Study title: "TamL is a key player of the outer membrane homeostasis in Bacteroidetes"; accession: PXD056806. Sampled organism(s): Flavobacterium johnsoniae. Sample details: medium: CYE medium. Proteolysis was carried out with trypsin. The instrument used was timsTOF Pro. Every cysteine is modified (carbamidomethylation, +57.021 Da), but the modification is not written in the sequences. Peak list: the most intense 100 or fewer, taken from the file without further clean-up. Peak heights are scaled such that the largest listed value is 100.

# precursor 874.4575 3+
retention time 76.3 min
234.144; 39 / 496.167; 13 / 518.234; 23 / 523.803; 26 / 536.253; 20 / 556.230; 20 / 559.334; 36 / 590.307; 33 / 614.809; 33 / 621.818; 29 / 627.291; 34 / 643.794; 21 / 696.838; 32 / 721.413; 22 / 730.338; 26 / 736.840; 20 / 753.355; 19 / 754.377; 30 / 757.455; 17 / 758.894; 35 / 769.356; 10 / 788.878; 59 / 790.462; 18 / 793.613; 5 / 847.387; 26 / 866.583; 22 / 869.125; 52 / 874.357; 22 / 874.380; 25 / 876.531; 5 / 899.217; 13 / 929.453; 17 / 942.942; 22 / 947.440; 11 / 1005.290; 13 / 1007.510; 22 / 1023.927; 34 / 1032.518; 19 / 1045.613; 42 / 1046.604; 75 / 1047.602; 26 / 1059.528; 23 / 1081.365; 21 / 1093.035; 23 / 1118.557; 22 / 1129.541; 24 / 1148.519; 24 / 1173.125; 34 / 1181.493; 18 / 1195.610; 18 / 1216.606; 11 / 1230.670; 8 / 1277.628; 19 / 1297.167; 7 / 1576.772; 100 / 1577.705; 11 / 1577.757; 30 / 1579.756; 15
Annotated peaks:
mz,ion
234.144,y2
721.413,y6
1045.613,y10
1230.670,y12
1059.528,b11
1277.628,b13
753.355,b15 2+
1576.772,b16
788.878,b16 2+
1007.510,b21 2+
627.291,b6-NH3
1129.541,b23-NH3 2+
Putative IDs: {"MEAVRGGSASIFANNAPGGIINFISK": "fairly high, 90%"}
Formula: C115H185N33O35S
Backbone bonds with an ion: 8 of 25
Residues whose order the peaks leave open: M1-I11, F12-A13, P17-I20, N22-I24, S25-K26